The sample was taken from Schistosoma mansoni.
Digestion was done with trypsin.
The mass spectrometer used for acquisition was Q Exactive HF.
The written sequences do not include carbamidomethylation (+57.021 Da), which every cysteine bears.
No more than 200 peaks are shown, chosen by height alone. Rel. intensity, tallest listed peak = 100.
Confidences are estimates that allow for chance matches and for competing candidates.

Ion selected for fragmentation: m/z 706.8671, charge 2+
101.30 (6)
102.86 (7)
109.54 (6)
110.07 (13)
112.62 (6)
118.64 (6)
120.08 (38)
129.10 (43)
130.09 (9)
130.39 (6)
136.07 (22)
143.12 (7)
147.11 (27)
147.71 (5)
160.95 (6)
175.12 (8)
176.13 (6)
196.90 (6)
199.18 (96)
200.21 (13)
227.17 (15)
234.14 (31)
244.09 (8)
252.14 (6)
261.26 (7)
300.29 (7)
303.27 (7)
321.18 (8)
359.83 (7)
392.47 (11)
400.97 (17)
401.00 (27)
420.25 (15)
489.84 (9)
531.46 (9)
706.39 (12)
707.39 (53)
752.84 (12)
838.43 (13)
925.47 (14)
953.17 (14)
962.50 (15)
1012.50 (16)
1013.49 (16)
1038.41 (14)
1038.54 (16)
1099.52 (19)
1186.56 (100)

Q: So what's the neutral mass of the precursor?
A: 1411.720 Da, i.e. (m/z − 1.00728) × 2.

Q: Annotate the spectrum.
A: {"147.11": "y(1) +K", "234.14": "y(2) +S", "420.25": "y(4) +SV", "838.43": "y(8)", "925.47": "y(9) +S", "1012.50": "y(10) +S", "1099.52": "y(11) +S", "1186.56": "y(12) +S", "227.17": "b(2) +LL", "129.10": "y(1)-H2O", "130.09": "y(1)-NH3", "199.18": "a(2)"}

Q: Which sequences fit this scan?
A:
1. LLSSSSSSMLSVSK - 99%

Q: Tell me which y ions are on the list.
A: y1, y2, y4, y8, y9, y10, y11 and y12.

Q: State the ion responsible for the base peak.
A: That's y(12) at m/z 1186.56, in other words the last 12 residues (SSSSSSMLSVSK), charge 1+.

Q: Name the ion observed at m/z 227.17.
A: The peak at m/z 227.17 comes from b(2), that is, the first 2 residues (LL), charge 1+.